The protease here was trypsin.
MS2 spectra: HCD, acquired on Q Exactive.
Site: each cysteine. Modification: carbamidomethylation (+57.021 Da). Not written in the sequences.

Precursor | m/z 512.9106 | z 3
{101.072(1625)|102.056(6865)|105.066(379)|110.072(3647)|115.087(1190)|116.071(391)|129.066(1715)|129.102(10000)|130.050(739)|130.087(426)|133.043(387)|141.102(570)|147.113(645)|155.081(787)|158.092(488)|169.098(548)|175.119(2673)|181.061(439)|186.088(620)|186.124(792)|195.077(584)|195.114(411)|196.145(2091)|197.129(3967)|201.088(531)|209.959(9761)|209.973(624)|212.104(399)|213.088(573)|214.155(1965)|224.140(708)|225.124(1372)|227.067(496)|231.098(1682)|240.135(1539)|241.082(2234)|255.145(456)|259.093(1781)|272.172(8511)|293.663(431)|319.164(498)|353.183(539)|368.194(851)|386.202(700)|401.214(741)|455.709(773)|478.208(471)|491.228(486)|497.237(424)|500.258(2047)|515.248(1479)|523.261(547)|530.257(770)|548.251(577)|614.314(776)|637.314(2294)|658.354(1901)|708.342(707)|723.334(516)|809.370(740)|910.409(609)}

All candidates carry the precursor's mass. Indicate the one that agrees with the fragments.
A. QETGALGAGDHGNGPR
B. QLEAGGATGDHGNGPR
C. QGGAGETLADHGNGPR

B; QLEAGGATGDHGNGPR. Matched ions (b and y): 6 for A, 10 for B and 6 for C.

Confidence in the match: 99%
Assigned peaks: 175.119 is y1, 272.172 is y2, 500.258 is y5, 637.314 is y6, 319.164 is y6++, 809.370 is y8, 910.409 is y9, 455.709 is y9++, 491.228 is y10++, 548.251 is y12++, 158.092 is y1-NH3, 255.145 is y2-NH3, 224.140 is b2-H2O, 225.124 is b2-NH3, 353.183 is b3-H2O, 101.072 is a1, 214.155 is a2, 186.088 is internal AGG, 102.056 is imm E, 110.072 is imm H